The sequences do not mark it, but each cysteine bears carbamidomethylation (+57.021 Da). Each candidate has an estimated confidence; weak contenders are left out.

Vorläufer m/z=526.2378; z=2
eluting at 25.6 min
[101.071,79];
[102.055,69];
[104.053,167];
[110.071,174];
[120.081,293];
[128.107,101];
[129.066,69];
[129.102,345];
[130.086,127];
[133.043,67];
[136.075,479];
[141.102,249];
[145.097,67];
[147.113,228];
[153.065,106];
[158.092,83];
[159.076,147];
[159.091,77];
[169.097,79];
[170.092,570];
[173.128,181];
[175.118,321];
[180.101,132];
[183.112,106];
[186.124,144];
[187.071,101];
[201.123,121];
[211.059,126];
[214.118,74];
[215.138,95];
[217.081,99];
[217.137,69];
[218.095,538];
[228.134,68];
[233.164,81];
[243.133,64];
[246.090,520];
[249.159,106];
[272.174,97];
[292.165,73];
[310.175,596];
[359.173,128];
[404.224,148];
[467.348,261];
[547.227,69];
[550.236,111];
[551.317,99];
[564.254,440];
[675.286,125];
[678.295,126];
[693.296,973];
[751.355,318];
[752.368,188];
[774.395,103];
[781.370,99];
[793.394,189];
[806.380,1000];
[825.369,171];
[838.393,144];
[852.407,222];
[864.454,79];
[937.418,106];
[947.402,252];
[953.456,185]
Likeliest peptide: NMIECATGR 0.99
Precursor error: +2.3 ppm | Intensity explained: 37% | Bonds covered: 6 of 8 | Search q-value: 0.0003 | Protein match: Phospholipase A2 (LOC116290831, A0A6P8HBI3) | Residues: 60-68 | Measured neutral mass: 1050.461 Da
Fragment assignments: 806.380: y7, 693.296: y6, 218.095: a2, 246.090: b2, 564.254: y5, 175.118: y1, 104.053: imm M, 404.224: y4, 359.173: b3, 675.286: y6-18, 937.418: y8, 158.092: y1-17, 102.055: imm E, 547.227: y5-17, 133.043: imm C(cam)

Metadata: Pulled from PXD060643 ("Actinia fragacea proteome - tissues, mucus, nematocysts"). Sample from Actinia fragacea. Sample details: material: nematocysts; extract: SDT buffer protein extract, trypsin digest. Peptides were produced with trypsin as the protease. Mass spectrometer: Q Exactive HF.